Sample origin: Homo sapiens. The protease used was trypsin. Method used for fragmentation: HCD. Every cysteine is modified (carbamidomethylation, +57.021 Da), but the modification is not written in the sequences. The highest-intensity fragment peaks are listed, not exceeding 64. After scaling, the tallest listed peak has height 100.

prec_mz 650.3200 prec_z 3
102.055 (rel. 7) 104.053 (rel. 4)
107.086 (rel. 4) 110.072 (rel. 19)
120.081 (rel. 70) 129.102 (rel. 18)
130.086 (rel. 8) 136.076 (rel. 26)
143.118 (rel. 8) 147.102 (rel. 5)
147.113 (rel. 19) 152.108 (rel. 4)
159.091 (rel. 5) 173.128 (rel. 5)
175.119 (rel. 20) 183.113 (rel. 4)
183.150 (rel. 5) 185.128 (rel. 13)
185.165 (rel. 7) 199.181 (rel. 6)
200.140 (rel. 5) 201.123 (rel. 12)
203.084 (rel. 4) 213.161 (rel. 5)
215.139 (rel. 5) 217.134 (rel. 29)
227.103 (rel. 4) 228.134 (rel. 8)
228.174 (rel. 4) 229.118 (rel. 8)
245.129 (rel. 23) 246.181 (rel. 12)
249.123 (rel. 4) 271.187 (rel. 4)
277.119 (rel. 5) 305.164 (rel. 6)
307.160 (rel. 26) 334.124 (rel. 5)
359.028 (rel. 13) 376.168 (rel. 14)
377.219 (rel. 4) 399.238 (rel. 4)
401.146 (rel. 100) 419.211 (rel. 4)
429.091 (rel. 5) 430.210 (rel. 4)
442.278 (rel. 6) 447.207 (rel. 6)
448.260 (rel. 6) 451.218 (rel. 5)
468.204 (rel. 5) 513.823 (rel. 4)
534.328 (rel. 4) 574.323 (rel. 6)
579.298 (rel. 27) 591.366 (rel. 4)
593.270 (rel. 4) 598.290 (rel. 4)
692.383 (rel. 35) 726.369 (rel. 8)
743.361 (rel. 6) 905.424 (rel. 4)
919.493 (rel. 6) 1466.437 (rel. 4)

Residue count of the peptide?
17 residues long.

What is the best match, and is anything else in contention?
[-17.0265]-QELPFMATENIIMAMVK
Probability correct: 0.99

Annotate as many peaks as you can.
147.113	y1
246.181	y2
377.219	y3
448.260	y4
579.298	y5
692.383	y6
451.218	b4
598.290	b5
129.102	y1-H2O
130.086	y1-NH3
334.124	int. MAM
376.168	int. PFM
447.207	int. PFMA
102.055	imm E
104.053	imm M
120.081	imm F

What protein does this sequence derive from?
Adenylosuccinate lyase (ADSL, P30566), residues 375 to 391.

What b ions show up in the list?
b4 and b5.

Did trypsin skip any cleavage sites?
None were missed.

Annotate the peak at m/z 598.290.
The ion b5 accounts for m/z 598.290: the first 5 residues (QELPF), charge 1+.